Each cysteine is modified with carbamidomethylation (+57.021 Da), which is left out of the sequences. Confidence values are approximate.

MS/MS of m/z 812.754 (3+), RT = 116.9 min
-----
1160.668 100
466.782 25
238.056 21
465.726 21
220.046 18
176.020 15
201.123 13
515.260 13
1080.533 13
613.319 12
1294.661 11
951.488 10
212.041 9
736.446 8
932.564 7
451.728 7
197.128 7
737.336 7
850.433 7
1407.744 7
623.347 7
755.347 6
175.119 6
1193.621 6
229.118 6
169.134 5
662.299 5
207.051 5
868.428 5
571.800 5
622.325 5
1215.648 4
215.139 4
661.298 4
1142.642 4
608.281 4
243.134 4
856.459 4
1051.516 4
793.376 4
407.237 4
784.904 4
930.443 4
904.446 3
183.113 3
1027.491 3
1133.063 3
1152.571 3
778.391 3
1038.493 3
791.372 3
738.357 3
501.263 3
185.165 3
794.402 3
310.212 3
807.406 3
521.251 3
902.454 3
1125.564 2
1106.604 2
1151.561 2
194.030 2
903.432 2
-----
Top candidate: (carb)-ILHEAEGHVITLETLNGEVYR
Certainty: more likely than not
Not ruled out: none
Measured neutral mass: 2435.240 Da
Ion assignments:
465.726 → b8++
515.260 → b9++
1080.533 → y9
613.319 → b11-H2O++
1294.661 → y11
951.488 → y8
850.433 → y7
1407.744 → y12
175.119 → y1
1193.621 → y10
571.800 → b10++
622.325 → b11++
793.376 → b7
407.237 → b3
784.904 → b14-H2O++
930.443 → b8
902.454 → a8

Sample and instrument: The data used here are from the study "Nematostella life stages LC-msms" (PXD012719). Sample species: Nematostella vectensis. Protein cleavage by trypsin. Data were collected with HCD fragmentation on Q Exactive.